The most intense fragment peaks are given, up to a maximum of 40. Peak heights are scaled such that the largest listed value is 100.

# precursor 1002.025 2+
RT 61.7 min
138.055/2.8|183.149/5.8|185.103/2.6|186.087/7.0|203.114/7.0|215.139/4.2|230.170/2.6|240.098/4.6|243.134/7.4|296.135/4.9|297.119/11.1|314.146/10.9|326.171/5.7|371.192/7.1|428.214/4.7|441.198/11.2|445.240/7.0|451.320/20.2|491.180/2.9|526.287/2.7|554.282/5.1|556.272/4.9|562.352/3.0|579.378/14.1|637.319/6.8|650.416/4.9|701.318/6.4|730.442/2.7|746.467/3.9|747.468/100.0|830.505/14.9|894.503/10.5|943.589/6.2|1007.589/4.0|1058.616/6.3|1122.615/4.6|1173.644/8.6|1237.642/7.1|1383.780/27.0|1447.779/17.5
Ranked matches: {"LEQGQPIDDLM(ox)PAQK(tmtpro)": "99%"}
Molecular formula: C80[13C]7H144N20[15N]2O29S; Backbone bonds with an ion: 12 of 14; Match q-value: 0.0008; Taxon: Rattus norvegicus; Observed mass: 2002.035 Da; Residues whose order the peaks leave open: L1-E2, P6-I7
Identified fragments:
m/z 186.087: int. QG
m/z 215.139: a2
m/z 243.134: b2
m/z 314.146: int. QGQ
m/z 326.171: int. PID
m/z 371.192: b3
m/z 428.214: b4
m/z 441.198: int. PIDD
m/z 451.320: y1
m/z 491.180: int. DDLM(ox)
m/z 554.282: int. PIDDL
m/z 556.272: b5
m/z 562.352: y2-NH3
m/z 579.378: y2
m/z 650.416: y3
m/z 701.318: int. PIDDLM(ox)
m/z 730.442: y4-NH3
m/z 747.468: y4
m/z 830.505: y5-CH4SO
m/z 894.503: y5
m/z 943.589: y6-CH4SO
m/z 1007.589: y6
m/z 1058.616: y7-CH4SO
m/z 1122.615: y7
m/z 1173.644: y8-CH4SO
m/z 1237.642: y8
m/z 1383.780: y10-CH4SO
m/z 1447.779: y10

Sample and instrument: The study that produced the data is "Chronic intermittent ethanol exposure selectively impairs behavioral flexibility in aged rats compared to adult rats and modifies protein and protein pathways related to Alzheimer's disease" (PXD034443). The sample originates from Rattus norvegicus. Sample details: material: hippocampus; time: young adult (8 weeks old at start); tmt mix: ethanol gavage and water gavage rats; fraction: 9. The protein sample was treated with trypsin for digestion. MS instrument: Q Exactive HF.